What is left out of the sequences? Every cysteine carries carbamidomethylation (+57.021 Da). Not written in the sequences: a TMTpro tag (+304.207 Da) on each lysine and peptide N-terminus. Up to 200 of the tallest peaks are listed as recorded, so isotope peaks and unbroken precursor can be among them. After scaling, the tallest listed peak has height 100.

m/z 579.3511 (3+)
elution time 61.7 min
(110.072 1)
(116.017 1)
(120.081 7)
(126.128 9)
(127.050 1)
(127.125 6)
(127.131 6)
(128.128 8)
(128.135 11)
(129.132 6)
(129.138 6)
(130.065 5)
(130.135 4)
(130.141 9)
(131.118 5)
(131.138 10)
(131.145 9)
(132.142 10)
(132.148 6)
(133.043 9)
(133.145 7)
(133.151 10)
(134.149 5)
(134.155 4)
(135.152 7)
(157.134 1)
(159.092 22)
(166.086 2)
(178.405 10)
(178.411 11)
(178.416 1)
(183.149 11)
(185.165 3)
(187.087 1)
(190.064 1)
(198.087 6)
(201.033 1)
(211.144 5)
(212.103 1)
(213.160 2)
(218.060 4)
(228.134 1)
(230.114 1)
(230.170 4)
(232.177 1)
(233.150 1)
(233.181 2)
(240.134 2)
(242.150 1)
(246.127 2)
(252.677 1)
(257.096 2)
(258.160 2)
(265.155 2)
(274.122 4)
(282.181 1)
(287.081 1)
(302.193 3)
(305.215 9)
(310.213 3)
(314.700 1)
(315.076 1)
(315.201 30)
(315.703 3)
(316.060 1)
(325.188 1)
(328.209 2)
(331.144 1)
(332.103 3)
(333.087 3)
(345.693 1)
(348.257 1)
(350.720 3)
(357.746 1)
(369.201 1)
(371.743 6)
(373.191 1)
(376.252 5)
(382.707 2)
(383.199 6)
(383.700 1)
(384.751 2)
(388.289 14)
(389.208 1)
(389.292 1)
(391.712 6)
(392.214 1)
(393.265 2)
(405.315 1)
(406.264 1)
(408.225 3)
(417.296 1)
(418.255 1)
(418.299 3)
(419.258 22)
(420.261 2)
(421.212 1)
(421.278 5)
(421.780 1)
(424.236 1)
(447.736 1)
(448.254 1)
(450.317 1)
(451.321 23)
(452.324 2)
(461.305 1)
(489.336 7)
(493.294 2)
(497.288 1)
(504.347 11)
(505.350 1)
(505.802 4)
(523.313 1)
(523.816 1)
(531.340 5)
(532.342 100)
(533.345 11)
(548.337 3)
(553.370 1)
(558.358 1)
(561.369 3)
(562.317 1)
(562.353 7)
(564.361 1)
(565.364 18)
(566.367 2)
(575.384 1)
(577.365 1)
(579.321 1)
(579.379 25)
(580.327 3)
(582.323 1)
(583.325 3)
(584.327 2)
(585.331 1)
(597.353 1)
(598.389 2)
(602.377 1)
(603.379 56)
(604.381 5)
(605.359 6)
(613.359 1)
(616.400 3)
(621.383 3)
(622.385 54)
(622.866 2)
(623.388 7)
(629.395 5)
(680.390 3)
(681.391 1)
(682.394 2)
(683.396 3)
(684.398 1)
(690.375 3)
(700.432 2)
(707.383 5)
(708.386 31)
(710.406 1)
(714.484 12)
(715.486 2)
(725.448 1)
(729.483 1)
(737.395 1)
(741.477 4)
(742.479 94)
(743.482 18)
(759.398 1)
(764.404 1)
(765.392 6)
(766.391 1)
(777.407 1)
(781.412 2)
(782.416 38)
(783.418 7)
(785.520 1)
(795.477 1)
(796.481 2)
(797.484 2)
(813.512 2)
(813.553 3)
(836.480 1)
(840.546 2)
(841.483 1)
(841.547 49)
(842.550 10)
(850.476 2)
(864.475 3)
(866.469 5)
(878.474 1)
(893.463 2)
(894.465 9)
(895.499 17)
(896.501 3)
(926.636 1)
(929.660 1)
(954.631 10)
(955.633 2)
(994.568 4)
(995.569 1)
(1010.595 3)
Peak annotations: 126.128 is tag reporter; 127.125 is tag reporter; 127.131 is tag reporter; 128.128 is tag reporter; 128.135 is tag reporter; 129.132 is tag reporter; 129.138 is tag reporter; 130.135 is tag reporter; 130.141 is tag reporter; 131.138 is tag reporter; 131.145 is tag reporter; 132.142 is tag reporter; 132.148 is tag reporter; 133.043 is immonium C(cam); 133.145 is tag reporter; 133.151 is tag reporter; 134.149 is tag reporter; 134.155 is tag reporter; 135.152 is tag reporter; 183.149 is int IP-CO; 185.165 is int IV-CO; 190.064 is int CG-CO; 211.144 is int IP; 213.160 is int IV; 218.060 is int CG; 246.127 is int LC-CO; 274.122 is int LC; 305.215 is cleaved tag; 310.213 is int PIV; 331.144 is int LCG; 332.103 is int CGN; 373.191 is int VLC; 383.199 is y4-NH3(2+); 383.700 is y4-NH3(2+) iso1; 391.712 is y4(2+); 392.214 is y4(2+) iso1; 419.258 is b1; 420.261 is b1 iso1; 448.254 is y5(2+); 451.321 is y1; 452.324 is y1 iso1; 504.347 is a2; 505.350 is a2 iso1; 532.342 is b2; 533.345 is b2 iso1; 548.337 is y2-NH3; 565.364 is y2; 566.367 is y2 iso1; 583.325 is int PIVLC; 584.327 is int PIVLC iso1; 585.331 is int PIVLC iso2; 605.359 is y3-NH3; 622.385 is y3; 623.388 is y3 iso1; 629.395 is b3; 714.484 is a4; 715.486 is a4 iso1; 725.448 is b4-NH3; 742.479 is b4; 743.482 is b4 iso1; 764.404 is y4-H2O; 765.392 is y4-NH3; 766.391 is y4-NH3 iso1; 782.416 is y4; 783.418 is y4 iso1; 813.553 is a5; 841.547 is b5; 842.550 is b5 iso1; 878.474 is y5-NH3; 895.499 is y5; 896.501 is y5 iso1; 926.636 is a6; 954.631 is b6; 955.633 is b6 iso1; 994.568 is y6; 995.569 is y6 iso1
Putative peptide: NIPIVLCGNK
Estimated confidence: confident, 99%
Chemical formula: C65[13C]14H136N16[15N]4O20S | Precursor error: +0.2 ppm | Cleavages seen: 9 of 9 | Organism: Homo sapiens | Precursor neutral mass: 1735.031 Da | Peptide ends: one end was not made by the enzyme

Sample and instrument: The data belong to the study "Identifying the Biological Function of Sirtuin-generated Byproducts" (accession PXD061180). The sample was sourced from Homo sapiens. Conditions of this sample: strain: HCT116; material: cell lysate; extract: soluble fraction after 48-58 °C heat gradient; multiplexed treatments: water control, O-acetyl-ADP-ribose, ADP-ribose, nicotinamide, NAD, AMP (1 mM each). Protein digestion was performed with trypsin. Instrument used: Orbitrap Fusion Lumos. Fragmentation used: HCD.